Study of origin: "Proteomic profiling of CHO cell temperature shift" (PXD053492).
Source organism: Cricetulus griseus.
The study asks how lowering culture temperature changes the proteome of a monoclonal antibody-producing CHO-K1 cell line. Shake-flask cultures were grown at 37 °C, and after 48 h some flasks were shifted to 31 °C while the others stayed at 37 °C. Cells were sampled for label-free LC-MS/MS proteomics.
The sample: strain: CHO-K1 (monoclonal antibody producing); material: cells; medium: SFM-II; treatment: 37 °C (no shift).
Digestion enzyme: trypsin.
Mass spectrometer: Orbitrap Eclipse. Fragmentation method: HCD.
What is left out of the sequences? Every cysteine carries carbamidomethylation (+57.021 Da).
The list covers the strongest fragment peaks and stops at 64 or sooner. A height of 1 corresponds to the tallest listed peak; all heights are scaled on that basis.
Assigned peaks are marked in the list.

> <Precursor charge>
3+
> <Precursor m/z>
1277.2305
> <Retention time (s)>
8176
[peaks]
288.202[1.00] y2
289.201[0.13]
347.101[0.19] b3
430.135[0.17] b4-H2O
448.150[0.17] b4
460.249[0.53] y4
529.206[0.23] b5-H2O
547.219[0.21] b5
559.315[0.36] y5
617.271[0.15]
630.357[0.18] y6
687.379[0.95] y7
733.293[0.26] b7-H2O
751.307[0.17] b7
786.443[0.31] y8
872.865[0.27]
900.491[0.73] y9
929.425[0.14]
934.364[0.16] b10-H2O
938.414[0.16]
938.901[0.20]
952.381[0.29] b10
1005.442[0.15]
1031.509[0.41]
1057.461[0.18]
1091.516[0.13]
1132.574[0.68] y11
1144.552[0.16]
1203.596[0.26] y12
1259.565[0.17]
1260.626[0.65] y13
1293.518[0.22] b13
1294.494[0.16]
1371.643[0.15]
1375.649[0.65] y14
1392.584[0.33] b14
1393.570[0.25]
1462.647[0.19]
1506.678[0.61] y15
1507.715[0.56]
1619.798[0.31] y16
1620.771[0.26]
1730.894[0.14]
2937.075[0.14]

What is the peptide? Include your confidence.
CEGTVGFGGSPDEVGETTLDAMIMDGATMNVGAVGDLR
How sure: almost certain

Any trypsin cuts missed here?
Zero.

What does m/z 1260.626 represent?
That peak, m/z 1260.626, is y13: the last 13 residues (GATMNVGAVGDLR), charge 1+.

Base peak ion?
m/z 288.202 is labelled y2, which refers to the last 2 residues (LR), charge 1+.